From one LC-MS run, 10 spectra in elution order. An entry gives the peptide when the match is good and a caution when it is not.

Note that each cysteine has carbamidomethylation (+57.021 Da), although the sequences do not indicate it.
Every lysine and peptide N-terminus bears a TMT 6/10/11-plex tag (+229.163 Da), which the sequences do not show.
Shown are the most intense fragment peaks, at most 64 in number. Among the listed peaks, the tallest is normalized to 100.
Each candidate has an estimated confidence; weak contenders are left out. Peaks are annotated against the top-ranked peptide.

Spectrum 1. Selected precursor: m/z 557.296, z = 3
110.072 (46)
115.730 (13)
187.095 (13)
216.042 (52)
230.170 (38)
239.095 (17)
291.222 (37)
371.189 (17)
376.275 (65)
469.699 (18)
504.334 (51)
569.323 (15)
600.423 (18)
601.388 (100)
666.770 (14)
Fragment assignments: 601.39 -> y3, 376.28 -> y1, 216.04 -> immonium Y(ph), 504.33 -> y2, 110.07 -> immonium H, 230.17 -> cleaved tag, 469.70 -> b6-H2O^2+, 569.32 -> b3
Candidate sequences:
* TTHY[+79.9663]GSLPQK: strong, 85%
Calculated mass: 1668.8642 Da | Protein match: Myelin basic protein (Mbp, P04370)

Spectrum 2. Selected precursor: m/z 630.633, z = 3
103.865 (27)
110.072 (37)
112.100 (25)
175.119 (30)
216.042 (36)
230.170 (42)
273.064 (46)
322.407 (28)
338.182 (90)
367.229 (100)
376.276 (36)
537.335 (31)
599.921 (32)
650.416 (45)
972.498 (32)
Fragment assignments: 367.23 -> b1, 338.18 -> y2, 650.42 -> b4, 230.17 -> cleaved tag, 110.07 -> immonium H, 216.04 -> immonium Y(ph), 537.34 -> b3, 175.12 -> y1
Candidate sequences:
* HIGLVY[+79.9663]SGM[+15.9949]GPDYR: strong, 85%
* HIGLVYS[+79.9663]GM[+15.9949]GPDYR: very weak, 5%
Calculated mass: 1888.8746 Da | Protein match: Proteasome subunit alpha type-2 (Psma2, P49722)

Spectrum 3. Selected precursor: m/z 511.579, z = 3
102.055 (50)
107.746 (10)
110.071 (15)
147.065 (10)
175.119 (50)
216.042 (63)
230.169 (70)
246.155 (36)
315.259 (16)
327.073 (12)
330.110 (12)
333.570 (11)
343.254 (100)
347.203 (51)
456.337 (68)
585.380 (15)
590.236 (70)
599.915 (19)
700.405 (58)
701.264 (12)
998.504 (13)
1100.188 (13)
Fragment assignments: 343.25 -> b1, 230.17 -> cleaved tag, 590.24 -> y4, 456.34 -> b2, 216.04 -> immonium Y(ph), 700.41 -> b4, 347.20 -> y3, 102.06 -> immonium E, 175.12 -> y1, 246.16 -> y2, 315.26 -> a1, 585.38 -> b3, 701.26 -> y5-H2O
Candidate sequences:
* LIEDNEY[+79.9663]TAR: strong, 85%
* IIEDNEY[+79.9663]TAR: very weak, 10%
Calculated mass: 1531.7122 Da

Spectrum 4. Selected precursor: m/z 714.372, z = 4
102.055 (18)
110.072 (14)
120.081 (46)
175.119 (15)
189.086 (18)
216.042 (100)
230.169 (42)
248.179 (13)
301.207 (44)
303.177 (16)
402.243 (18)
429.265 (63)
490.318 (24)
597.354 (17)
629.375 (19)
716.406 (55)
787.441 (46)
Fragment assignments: 429.27 -> b2, 716.41 -> y6, 120.08 -> immonium F, 787.44 -> y7, 301.21 -> b1, 230.17 -> cleaved tag, 629.38 -> y5, 402.24 -> y3, 102.06 -> immonium E, 597.35 -> b4, 303.18 -> y2, 175.12 -> y1
Candidate sequences:
* AQPAPKPEPSFS[+79.9663]EYASVQVQR: weak, 45%
* AQPAPKPEPS[+79.9663]FSEYASVQVQR: very weak, 30%
* AQPAPKPEPSFSEY[+79.9663]ASVQVQR: very weak, 15%

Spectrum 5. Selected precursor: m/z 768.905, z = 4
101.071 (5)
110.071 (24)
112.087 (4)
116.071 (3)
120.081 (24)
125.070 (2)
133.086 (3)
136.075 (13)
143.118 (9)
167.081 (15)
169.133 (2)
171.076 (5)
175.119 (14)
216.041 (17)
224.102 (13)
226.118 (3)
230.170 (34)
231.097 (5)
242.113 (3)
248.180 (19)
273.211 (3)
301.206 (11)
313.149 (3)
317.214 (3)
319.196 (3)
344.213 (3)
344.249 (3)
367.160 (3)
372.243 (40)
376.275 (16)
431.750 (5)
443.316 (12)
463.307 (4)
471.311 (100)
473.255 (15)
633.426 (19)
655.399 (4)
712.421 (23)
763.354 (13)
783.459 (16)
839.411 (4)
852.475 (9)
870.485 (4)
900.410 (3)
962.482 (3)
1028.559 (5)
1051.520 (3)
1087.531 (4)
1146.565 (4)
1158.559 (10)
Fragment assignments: 471.31 -> b3, 372.24 -> b2, 230.17 -> cleaved tag, 712.42 -> b6, 633.43 -> y3, 216.04 -> immonium Y(ph), 783.46 -> b7, 175.12 -> y1, 136.08 -> immonium Y, 224.10 -> int PSG-H2O, 443.32 -> a3, 301.21 -> b1, 852.48 -> b8-H2O, 1028.56 -> b10, 431.75 -> y5^2+, 112.09 -> immonium R-NH3, 655.40 -> b5, 870.49 -> b8, 317.21 -> y3^2+, 1051.52 -> y15^2+, 273.21 -> a1, 242.11 -> int PSG, 344.25 -> a2, 313.15 -> int PSGA
Candidate sequences:
* AAVPSGASTGIY[+79.9663]EALELRDNDKTR: very strong, 98%
Calculated mass: 3071.5694 Da

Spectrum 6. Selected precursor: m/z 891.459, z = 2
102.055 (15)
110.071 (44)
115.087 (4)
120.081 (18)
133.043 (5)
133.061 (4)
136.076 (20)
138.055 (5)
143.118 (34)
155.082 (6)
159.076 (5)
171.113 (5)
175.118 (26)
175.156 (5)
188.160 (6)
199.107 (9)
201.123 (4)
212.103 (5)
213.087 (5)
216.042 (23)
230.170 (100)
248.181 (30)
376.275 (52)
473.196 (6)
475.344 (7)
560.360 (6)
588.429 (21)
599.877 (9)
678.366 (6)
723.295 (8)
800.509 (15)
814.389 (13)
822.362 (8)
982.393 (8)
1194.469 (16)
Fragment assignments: 230.17 -> cleaved tag, 376.28 -> y1, 216.04 -> immonium Y(ph), 588.43 -> y3, 136.08 -> immonium Y, 1194.47 -> b7, 800.51 -> y5, 723.30 -> b3, 822.36 -> b4, 982.39 -> b5, 475.34 -> y2, 473.20 -> b1, 133.04 -> immonium C(cam)
Candidate sequences:
* Y[+79.9663]SYVCPDLVK: weak, 55%
* YSY[+79.9663]VCPDLVK: weak, 45%
Protein match: Actin-related protein 3 (Actr3, Q99JY9)

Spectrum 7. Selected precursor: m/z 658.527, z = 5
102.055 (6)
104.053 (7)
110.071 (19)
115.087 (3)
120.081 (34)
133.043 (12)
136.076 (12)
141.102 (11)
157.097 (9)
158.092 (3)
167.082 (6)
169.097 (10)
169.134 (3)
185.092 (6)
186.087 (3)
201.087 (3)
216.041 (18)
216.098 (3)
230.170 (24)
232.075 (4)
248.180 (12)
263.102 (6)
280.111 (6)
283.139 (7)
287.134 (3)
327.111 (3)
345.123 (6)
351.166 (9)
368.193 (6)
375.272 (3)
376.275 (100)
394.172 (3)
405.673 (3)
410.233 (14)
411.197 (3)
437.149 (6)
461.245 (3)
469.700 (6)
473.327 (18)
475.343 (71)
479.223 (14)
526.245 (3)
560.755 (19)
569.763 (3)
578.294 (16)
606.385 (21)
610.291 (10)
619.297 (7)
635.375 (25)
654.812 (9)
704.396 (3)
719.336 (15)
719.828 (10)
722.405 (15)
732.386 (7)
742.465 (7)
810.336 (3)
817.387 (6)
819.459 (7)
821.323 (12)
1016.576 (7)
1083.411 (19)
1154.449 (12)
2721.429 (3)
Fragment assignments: 376.28 -> y1, 475.34 -> y2, 120.08 -> immonium F, 230.17 -> cleaved tag, 606.39 -> y3, 110.07 -> immonium H, 560.76 -> b7-H2O^2+, 216.04 -> immonium Y(ph), 719.34 -> b10^2+, 133.04 -> immonium C(cam), 136.08 -> immonium Y, 141.10 -> int PA-CO, 169.10 -> int PA, 610.29 -> b8-H2O^2+, 654.81 -> b9^2+, 1016.58 -> y7, 283.14 -> int PAN, 104.05 -> immonium M, 619.30 -> b8^2+, 437.15 -> int CFE, 469.70 -> b5^2+, 102.06 -> immonium E, 817.39 -> b12-H2O^2+, 232.08 -> int AC, 216.10 -> int TN, 287.13 -> int TNA, 201.09 -> int AE, 526.25 -> b6^2+, 810.34 -> b4, 569.76 -> b7^2+, 405.67 -> b4^2+, 186.09 -> int NA, 411.20 -> int PANQ, 158.09 -> int NA-CO
Candidate sequences:
* AY[+79.9663]HEQLSVAEITNACFEPANQMVK: strong, 90%
Calculated mass: 3287.5762 Da

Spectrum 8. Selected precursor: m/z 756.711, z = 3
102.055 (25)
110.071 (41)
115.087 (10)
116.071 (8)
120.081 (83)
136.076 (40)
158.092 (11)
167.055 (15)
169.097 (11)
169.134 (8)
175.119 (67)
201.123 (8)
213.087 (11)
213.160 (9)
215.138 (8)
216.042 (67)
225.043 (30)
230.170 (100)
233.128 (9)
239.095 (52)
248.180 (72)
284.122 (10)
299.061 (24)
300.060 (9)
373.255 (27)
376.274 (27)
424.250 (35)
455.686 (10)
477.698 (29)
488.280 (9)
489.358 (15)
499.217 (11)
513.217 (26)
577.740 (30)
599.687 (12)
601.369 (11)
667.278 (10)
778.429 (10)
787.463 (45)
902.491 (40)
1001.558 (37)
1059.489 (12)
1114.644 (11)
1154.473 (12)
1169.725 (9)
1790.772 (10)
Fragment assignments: 230.17 -> cleaved tag, 175.12 -> y1, 216.04 -> immonium Y(ph), 787.46 -> y7, 110.07 -> immonium H, 902.49 -> y8, 136.08 -> immonium Y, 1001.56 -> y9, 424.25 -> b2, 577.74 -> b8^2+, 477.70 -> b6^2+, 373.26 -> y3, 513.22 -> b7^2+, 102.06 -> immonium E, 1154.47 -> b8, 1114.64 -> y10, 601.37 -> y5, 158.09 -> y1-NH3, 667.28 -> b3, 488.28 -> y4, 213.16 -> int LV
Candidate sequences:
* GHY[+79.9663]TEGAELVDSVLDVVR: very strong, 99%
Calculated mass: 2267.1038 Da

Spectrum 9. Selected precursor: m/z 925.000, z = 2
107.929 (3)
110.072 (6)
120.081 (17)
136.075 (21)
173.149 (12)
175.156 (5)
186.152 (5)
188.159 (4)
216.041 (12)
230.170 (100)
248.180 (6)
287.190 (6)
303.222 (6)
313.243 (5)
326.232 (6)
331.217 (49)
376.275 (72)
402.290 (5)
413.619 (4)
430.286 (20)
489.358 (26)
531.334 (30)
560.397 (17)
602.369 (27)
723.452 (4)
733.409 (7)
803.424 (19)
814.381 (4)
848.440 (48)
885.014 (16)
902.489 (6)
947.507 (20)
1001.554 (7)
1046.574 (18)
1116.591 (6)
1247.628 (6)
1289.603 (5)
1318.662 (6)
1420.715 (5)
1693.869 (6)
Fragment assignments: 230.17 -> cleaved tag, 376.28 -> y1, 331.22 -> b1, 848.44 -> b6, 531.33 -> b3, 602.37 -> b4, 489.36 -> y2, 136.08 -> immonium Y, 430.29 -> b2, 947.51 -> b7, 803.42 -> y4, 1046.57 -> b8, 560.40 -> y3, 216.04 -> immonium Y(ph), 733.41 -> b5, 1001.55 -> y6, 1116.59 -> y7, 902.49 -> y5, 1247.63 -> y8, 303.22 -> a1, 1318.66 -> y9, 1289.60 -> b9, 402.29 -> a2
Candidate sequences:
* TVTAMDVVY[+79.9663]ALK: very strong, 99%
Calculated mass: 1847.9874 Da

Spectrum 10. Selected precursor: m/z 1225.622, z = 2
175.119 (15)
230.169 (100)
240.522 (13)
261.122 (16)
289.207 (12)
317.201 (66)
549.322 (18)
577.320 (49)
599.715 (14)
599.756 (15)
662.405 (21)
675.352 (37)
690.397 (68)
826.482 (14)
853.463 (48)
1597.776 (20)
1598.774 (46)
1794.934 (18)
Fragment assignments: 230.17 -> cleaved tag, 690.40 -> b4, 317.20 -> b1, 577.32 -> b3, 853.46 -> b5, 675.35 -> y6, 662.41 -> a4, 1597.78 -> y14, 549.32 -> a3, 261.12 -> int PY, 175.12 -> y1, 289.21 -> a1
Candidate sequences:
* SPYLYPLY[+79.9663]GLGELPQGFAR: strong, 90%
Calculated mass: 2449.2286 Da

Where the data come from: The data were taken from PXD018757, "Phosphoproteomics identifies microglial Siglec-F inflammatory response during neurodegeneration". Species sampled: Mus musculus. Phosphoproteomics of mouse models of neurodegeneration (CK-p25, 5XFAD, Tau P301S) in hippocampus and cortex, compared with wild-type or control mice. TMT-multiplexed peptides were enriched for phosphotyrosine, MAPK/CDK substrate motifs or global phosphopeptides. Conditions of this sample: method: TMT labelled, phosphopeptide enrichment, LC-MS/MS; extract: phosphotyrosine enrichment. Cleaved with trypsin. Fragmentation method: HCD.